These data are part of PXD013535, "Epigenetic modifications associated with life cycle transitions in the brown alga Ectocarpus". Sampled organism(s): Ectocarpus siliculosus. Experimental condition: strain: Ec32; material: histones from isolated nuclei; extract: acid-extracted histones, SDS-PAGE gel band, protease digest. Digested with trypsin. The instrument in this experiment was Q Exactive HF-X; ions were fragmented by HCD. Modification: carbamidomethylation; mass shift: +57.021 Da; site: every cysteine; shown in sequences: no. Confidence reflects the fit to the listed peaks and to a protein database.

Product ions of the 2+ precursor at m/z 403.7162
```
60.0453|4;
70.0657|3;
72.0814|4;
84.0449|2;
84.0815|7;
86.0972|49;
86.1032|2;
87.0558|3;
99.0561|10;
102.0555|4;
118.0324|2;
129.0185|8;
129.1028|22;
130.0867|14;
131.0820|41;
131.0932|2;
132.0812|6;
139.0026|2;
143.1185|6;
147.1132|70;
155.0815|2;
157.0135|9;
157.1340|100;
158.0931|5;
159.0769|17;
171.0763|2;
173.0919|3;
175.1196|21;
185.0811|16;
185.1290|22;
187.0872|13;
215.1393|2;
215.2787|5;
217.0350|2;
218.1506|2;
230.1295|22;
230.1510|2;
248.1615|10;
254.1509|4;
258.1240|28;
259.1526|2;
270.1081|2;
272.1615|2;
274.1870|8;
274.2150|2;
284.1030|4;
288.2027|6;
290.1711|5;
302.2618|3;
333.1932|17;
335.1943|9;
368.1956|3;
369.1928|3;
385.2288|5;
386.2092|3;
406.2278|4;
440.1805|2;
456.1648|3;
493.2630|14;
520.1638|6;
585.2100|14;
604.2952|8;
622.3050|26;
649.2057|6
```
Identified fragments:
- 147.1132: y1
- 248.1615: y2
- 335.1943: y3
- 406.2278: y4
- 493.2630: y5
- 622.3050: y6
- 368.1956: y7^2+
- 185.1290: b2
- 129.1028: y1-H2O
- 130.0867: y1-NH3
- 230.1510: y2-H2O
- 604.2952: y6-H2O
- 157.1340: a2
- 131.0820: internal SA-CO
- 159.0769: internal SA
- 60.0453: imm(S)
- 84.0449: imm(E-H2O)
- 84.0815: imm(K-NH3)
- 86.0972: imm(L/I)
- 102.0555: imm(E)
ID: AIESASTK
Chance of being right: 0.99
Could also be: none
Monoisotopic mass: 805.4181 Da | Precursor mass error: -0.4 ppm | Explained intensity: 61% | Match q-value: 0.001 | Source protein: Receptor expression-enhancing protein (Esi_0038_0152, D8LM28) | Species: Ectocarpus siliculosus | Order taken from the database: none